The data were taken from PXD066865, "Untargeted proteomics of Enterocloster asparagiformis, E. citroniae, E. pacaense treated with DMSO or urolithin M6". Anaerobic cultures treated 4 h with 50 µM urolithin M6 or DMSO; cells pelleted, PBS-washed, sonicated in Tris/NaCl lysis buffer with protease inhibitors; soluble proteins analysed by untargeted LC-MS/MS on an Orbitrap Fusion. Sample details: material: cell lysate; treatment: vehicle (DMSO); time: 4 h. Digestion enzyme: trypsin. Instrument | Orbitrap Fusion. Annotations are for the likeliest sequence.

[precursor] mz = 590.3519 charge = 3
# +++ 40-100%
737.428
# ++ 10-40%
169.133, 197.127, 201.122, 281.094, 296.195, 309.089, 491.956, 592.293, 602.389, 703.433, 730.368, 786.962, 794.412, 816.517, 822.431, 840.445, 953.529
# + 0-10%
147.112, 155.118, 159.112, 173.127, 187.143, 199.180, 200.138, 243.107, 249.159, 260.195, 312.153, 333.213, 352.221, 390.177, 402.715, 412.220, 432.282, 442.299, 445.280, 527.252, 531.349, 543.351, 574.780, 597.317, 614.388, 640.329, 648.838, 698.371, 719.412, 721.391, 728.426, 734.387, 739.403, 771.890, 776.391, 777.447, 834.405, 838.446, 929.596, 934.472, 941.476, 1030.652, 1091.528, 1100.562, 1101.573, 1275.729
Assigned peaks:
mz,ion
147.112,y1 +K
333.213,y2 +K(+58.01)
432.282,y3 +V
531.349,y4 +V
602.389,y5 +A
703.433,y6 +T
352.221,y6++
816.517,y7 +L
929.596,y8 +I
1030.652,y9 +T
737.428,y14++
491.956,y14+++
786.962,y15++ +V
197.127,b2 +VP
296.195,b3 +V
739.403,b8
840.445,b9 +T
953.529,b10 +I
728.426,y14-H2O++
721.391,b8-H2O
822.431,b9-H2O
169.133,a2
Candidates:
1) VPVPTGSTTILTAVVK(+58.01)K (75%)
2) something else (25%)
Neutral mass: 1768.034 Da